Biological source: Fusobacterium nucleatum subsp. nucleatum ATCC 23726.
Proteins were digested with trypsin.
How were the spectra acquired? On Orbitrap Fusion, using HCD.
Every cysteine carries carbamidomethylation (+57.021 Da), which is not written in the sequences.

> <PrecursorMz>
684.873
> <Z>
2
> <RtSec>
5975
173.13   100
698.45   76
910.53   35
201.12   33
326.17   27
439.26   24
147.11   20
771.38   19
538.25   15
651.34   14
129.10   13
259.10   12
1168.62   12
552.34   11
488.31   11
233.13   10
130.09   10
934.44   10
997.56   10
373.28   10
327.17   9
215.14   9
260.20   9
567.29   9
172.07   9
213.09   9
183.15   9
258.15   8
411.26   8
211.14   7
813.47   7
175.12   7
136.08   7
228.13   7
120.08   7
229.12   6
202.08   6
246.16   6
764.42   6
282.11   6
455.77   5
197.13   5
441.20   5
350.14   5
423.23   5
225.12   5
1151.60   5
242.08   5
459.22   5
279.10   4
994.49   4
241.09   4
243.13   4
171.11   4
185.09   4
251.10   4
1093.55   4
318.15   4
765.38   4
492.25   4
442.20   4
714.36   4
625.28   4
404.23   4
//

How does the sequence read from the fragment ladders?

Neutral mass 1367.731 Da (precursor m/z 684.873, 2+).

Here is the y series, read from the C-terminus and starting from water plus a proton (19.018):
y1 147.11: +128.09 = K
y2 260.20: +113.09 = L/I
y3 373.28: +113.08 = L/I
y4 488.31: +115.03 = D
y6 698.45: +210.14 = possibly L/I + P (order not shown)
y7 813.47: +115.02 = D
y8 910.53: +97.06 = P
y9 997.56: +87.03 = S
y11 1168.62: +171.06 = possibly G + N (order not shown)
End of the y ladder to MH+: 200.12 = possibly L/I + S, or T + V (order not shown)

b ladder from the N-terminus, baseline proton = 1.007:
b2 201.12: +200.11 = possibly L/I + S, or T + V (order not shown)
b3 258.15: +57.03 = G
b5 459.22: +201.07 = possibly N + S (order not shown)

The complement of y 997.56 lies 114.04 from b 258.15: N

From these steps alone: [gap 200.11]GNSPD[gap 210.14]DLLK. Mass does not tell L from I, so L stands for either.

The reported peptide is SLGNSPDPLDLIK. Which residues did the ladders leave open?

SL weighs 200.116, for the gap of 200.11.
PL weighs 210.137, for the gap of 210.14.
The whole peptide comes to 1367.730 Da, against 1367.731 measured.

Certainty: confident
Labelled peaks: y1 (147.11), y2 (260.20), y3 (373.28), y4 (488.31), y6 (698.45), y7 (813.47), y8 (910.53), y8++ (455.77), y9 (997.56), y11 (1168.62), b2 (201.12), b3 (258.15), b5 (459.22), y1-H2O (129.10), y1-NH3 (130.09), y11-NH3 (1151.60), b5-NH3 (442.20), a2 (173.13), int(LG) (171.11), int(GN) (172.07), int(PL-CO) (183.15), int(SP) (185.09), int(NS) (202.08), int(PL) (211.14), int(PD) (213.09), int(LD) (229.12), int(GNS-H2O) (241.09), int(GNS) (259.10), int(DPL) (326.17), int(PDPL) (423.23), int(PLDL) (439.26), int(PDPLD) (538.25), int(PLDLI) (552.34), int(PDPLDL) (651.34)